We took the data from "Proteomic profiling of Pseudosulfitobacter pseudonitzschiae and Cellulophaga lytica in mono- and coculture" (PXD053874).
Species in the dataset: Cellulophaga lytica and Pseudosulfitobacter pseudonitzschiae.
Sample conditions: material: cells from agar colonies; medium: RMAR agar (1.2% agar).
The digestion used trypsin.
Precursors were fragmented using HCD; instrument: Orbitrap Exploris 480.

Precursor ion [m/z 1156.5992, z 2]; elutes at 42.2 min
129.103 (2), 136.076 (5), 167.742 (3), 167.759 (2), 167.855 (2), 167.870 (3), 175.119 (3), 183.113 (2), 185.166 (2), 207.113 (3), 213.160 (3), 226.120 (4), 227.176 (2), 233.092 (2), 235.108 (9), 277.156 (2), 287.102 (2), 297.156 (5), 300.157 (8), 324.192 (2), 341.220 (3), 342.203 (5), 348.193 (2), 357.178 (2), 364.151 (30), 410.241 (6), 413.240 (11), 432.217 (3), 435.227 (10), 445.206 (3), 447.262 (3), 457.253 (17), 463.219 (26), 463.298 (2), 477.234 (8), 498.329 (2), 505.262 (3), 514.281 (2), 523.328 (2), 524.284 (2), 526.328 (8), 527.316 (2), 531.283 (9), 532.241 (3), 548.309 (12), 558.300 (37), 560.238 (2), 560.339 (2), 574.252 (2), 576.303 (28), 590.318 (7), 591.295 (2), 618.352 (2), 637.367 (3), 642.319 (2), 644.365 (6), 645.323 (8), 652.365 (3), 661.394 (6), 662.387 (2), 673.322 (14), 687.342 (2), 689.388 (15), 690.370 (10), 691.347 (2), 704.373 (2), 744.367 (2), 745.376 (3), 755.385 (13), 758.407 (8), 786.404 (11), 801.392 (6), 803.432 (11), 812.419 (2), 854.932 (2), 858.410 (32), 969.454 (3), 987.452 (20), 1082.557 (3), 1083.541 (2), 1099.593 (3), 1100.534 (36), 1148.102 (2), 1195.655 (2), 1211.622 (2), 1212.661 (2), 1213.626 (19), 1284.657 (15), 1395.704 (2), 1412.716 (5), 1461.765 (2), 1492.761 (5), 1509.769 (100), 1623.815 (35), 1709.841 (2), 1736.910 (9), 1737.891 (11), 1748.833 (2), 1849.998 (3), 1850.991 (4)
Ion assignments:
- y1 +R, 175.119
- y4 +PNA, 457.253
- y5 +T, 558.300
- y6 +D, 673.322
- y7 +A, 744.367
- y8 +G, 801.392
- y9 +G, 858.410
- y10 +E, 987.452
- y11 +L, 1100.534
- y12 +I, 1213.626
- y13 +A, 1284.657
- y14 +Q, 1412.716
- y15 +P, 1509.769
- y15 2+, 755.385
- y16 +N, 1623.815
- y16 2+, 812.419
- y17 +L, 1736.910
- y18 +L, 1849.998
- b2 +YA, 235.108
- b3 +E, 364.151
- b4 +V, 463.219
- b5 +L, 576.303
- b6 +L, 689.388
- b7 +N, 803.432
- b10 +PQA, 1099.593
- b11 +I, 1212.661
- y14-NH3, 1395.704
- y15-NH3, 1492.761
- b4-H2O, 445.206
- b7-NH3, 786.404
- b10-NH3, 1082.557
- b17-NH3, 1737.891
- a2, 207.113
- a4, 435.227
- a5, 548.309
- a6, 661.394
- parent-NH3 2+, 1148.102
- internal VL-CO, 185.166
- internal VL, 213.160
- internal PQ, 226.120
- internal LL, 227.176
- internal PQA, 297.156
- internal AEV, 300.157
- internal EVL-H2O, 324.192
- internal LLN, 341.220
- internal EVL, 342.203
- internal LEGG, 357.178
- internal PQAI, 410.241
- internal AEVL, 413.240
- internal PQAIL, 523.328
- internal PQAILE, 652.365
- Imm-Y, 136.076
- y18 isotope, 1850.991
Best candidate: YAEVLLNPQAILEGGADTPNAR (99%)
PTMs: none
Molecular formula: C101H162N28O34
Calculated monoisotopic mass: 2311.1808 Da
Precursor mass error: +1.3 ppm
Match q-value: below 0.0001
Source protein: TPR domain protein (Celly_1384, F0RHU7)
Residues: 623-644
Species: Cellulophaga lytica
Measured neutral mass: 2311.184 Da